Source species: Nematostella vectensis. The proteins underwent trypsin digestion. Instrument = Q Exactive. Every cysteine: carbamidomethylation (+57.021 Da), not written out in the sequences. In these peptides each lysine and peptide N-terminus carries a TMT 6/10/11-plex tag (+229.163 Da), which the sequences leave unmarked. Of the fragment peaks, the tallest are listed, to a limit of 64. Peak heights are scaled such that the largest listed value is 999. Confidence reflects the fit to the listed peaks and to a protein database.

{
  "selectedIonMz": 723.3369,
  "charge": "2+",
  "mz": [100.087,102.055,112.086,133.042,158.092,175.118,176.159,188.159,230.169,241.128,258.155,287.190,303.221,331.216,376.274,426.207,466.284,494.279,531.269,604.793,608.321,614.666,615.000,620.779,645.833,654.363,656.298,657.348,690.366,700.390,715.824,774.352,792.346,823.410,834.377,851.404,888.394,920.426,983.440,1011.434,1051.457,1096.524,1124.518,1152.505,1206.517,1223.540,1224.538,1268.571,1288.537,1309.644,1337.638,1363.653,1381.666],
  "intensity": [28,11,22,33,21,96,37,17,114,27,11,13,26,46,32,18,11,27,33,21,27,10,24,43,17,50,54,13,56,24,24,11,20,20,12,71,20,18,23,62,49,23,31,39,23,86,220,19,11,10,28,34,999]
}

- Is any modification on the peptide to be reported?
  Yes, this peptide has oxidation on M8.

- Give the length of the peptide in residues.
  Length: 9 residues.

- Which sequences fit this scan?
  TYNNECLM(ox)R
ID confidence: 99%

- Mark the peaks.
  102.055: immonium E
112.086: immonium R-NH3
133.042: immonium C(cam)
158.092: y1-NH3
175.118: y1
230.169: intact tag
258.155: y2-CH4SO
303.221: a1
331.216: b1
466.284: a2
494.279: b2
531.269: y4-CH4SO
608.321: b3
774.352: y6-CH4SO
823.410: a5
834.377: b5-NH3
851.404: b5
888.394: y7-CH4SO
983.440: a6
1011.434: b6
1051.457: y8-CH4SO
1096.524: a7
1124.518: b7

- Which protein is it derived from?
  Kazal-like domain-containing protein (NEMVEDRAFT_v1g652, A7S7C8), residues 19 to 27.

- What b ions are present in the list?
  b1, b2, b3, b5, b6 and b7.

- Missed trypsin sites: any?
  The peptide contains none.